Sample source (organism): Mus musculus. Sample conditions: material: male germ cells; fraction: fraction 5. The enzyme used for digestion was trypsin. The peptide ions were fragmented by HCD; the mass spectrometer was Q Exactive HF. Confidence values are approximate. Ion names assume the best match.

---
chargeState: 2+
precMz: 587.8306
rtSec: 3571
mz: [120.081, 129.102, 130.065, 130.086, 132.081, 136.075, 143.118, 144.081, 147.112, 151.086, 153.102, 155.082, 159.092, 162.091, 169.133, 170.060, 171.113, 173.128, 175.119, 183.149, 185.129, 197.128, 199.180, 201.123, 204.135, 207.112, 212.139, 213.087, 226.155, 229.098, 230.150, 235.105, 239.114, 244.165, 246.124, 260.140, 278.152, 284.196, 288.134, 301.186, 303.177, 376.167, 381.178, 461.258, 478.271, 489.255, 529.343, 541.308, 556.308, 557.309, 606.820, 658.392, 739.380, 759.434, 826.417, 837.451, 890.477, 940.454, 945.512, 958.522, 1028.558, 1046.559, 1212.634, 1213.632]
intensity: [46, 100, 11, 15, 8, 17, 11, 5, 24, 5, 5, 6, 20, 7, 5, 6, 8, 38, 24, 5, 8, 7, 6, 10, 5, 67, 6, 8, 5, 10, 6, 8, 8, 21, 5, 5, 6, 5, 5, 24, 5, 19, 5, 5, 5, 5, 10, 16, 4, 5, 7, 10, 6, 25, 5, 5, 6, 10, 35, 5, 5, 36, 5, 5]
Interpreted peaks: 1046.559 (y9); 945.512 (y8); 759.434 (y7); 175.119 (y1); 159.092 (imm. W); 529.343 (y5); 658.392 (y6); 230.150 (b2); 212.139 (b2-18); 303.177 (y3); 1028.558 (y9-18)
Peptide: KTWTELLAGR (99%)
Elemental formula: C53H87N15O15
Calculated monoisotopic mass: 1173.6506 Da
Mass error: -3.4 ppm
Cleavages seen: 7 of 9
From protein: Fanconi anemia group A protein homolog (Fanca, Q9JL70)
Neutral mass: 1173.647 Da
Residues the ladder does not order: A8-G9